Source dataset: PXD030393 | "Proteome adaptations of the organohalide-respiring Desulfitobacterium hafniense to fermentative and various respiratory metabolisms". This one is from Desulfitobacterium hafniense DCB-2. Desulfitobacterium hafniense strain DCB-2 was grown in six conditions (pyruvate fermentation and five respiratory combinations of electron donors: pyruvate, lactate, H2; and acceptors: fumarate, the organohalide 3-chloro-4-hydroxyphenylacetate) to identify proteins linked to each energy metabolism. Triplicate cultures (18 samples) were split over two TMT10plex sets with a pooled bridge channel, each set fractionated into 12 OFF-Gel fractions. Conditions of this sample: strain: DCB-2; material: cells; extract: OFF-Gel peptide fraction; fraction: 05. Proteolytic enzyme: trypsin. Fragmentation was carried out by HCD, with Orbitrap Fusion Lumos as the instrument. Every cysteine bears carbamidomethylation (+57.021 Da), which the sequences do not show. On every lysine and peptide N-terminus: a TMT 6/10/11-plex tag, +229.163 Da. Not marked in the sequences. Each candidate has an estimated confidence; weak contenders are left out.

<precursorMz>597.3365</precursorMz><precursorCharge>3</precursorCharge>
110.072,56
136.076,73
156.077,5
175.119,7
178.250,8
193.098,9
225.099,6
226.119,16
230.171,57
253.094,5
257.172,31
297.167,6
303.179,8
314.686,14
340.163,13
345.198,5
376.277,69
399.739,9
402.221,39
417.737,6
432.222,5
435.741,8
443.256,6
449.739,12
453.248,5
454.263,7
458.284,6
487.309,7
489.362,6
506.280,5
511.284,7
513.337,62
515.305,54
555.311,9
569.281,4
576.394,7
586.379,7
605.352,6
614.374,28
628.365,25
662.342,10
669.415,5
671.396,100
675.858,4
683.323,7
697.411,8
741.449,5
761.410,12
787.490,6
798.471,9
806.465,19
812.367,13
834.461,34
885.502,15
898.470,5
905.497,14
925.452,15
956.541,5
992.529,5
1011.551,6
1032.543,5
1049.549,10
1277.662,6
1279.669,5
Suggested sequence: GDLVGYASGLDHK, 0.99
Modifications: only the fixed ones; Molecular formula: C74[13C]8H130N18[15N]2O24; Monoisotopic mass: 1788.9776 Da; Bond coverage: 11 of 12; Organism: Desulfitobacterium hafniense; Measured neutral mass: 1788.988 Da
Labelled peaks: 110.07: H immonium | 136.08: Y immonium | 225.10: internal-DH-CO | 230.17: whole tag | 253.09: internal-DH | 257.17: y2²⁺ | 314.69: y3²⁺ | 376.28: y1 | 399.74: y5²⁺ | 402.22: b2 | 443.26: y6²⁺ | 487.31: a3 | 513.34: y2 | 515.31: b3 | 586.38: a4 | 614.37: b4 | 628.37: y3 | 671.40: b5 | 741.45: y4 | 798.47: y5 | 806.47: a6 | 834.46: b6 | 885.50: y6 | 905.50: b7 | 956.54: y7 | 992.53: b8 | 1049.55: b9 | 1277.66: b11